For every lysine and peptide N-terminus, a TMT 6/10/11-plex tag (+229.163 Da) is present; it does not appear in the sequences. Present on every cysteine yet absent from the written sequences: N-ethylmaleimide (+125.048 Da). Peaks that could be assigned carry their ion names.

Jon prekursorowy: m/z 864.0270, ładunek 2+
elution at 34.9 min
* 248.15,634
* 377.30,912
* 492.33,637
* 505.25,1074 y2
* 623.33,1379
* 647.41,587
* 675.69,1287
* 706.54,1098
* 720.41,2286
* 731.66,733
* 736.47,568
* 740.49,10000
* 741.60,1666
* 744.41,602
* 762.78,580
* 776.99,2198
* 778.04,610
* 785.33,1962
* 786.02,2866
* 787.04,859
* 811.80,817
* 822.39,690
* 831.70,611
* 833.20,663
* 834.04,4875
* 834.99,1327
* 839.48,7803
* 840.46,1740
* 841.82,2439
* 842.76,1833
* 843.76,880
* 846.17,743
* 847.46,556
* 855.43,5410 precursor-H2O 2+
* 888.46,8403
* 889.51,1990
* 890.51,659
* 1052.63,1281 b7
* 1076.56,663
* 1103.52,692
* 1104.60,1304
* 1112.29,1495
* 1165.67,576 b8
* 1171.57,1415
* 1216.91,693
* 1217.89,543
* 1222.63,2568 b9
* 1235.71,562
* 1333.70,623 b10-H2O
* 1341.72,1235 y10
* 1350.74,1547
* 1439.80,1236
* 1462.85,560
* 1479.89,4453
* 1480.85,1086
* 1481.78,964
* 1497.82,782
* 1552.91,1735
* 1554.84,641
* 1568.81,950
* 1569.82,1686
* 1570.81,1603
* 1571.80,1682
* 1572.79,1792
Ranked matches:
- RGWVINPLGEK: 0.50
- anything else: 0.50

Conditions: This sample is of Mus musculus origin. Protein digestion was performed with trypsin. The spectra come from LTQ Orbitrap Velos, and fragmentation was by CID. Fragment tolerance: 0.5 m/z.